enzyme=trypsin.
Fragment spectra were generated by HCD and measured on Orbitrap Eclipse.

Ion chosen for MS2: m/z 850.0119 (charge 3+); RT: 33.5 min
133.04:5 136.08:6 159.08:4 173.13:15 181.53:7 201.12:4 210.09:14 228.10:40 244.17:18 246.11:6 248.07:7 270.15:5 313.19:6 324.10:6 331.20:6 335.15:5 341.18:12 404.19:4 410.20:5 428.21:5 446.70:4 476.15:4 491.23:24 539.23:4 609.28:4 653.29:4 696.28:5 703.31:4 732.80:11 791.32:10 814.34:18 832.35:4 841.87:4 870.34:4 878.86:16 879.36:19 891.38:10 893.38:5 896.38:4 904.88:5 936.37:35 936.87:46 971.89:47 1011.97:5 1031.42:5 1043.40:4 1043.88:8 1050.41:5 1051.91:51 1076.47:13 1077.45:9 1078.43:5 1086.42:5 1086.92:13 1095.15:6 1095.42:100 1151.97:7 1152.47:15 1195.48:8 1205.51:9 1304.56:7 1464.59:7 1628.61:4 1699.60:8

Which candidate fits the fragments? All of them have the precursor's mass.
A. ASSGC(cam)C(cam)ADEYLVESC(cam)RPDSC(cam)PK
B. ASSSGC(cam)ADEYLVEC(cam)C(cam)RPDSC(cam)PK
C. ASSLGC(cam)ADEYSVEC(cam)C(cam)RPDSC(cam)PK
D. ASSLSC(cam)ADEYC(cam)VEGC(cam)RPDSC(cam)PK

D, which is ASSLSC(cam)ADEYC(cam)VEGC(cam)RPDSC(cam)PK.

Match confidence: 99%
Annotated peaks:
mz,ion
133.04,imm C(cam)
136.08,imm Y
159.08,b2
173.13,int. SL-CO
201.12,int. SL
228.10,b3-H2O
244.17,y2
246.11,b3
248.07,int. SC(cam)
324.10,int. YC(cam)
341.18,b4-H2O
404.19,y3
428.21,b5-H2O
476.15,int. C(cam)ADE
491.23,y4
703.31,y6
732.80,y12^2
814.34,y13^2
870.34,y14-NH3^2
878.86,y14^2
879.36,y14^2 isotope
936.37,y15^2
936.87,y15^2 isotope
971.89,b17^2
1043.40,y17-NH3^2
1051.91,y17^2
1076.47,y9
1086.42,y18-H2O^2
1086.92,y18-NH3^2
1095.42,y18^2
1151.97,y19^2
1152.47,y19^2 isotope
1195.48,y20^2
1205.51,y10
1304.56,y11
1464.59,y12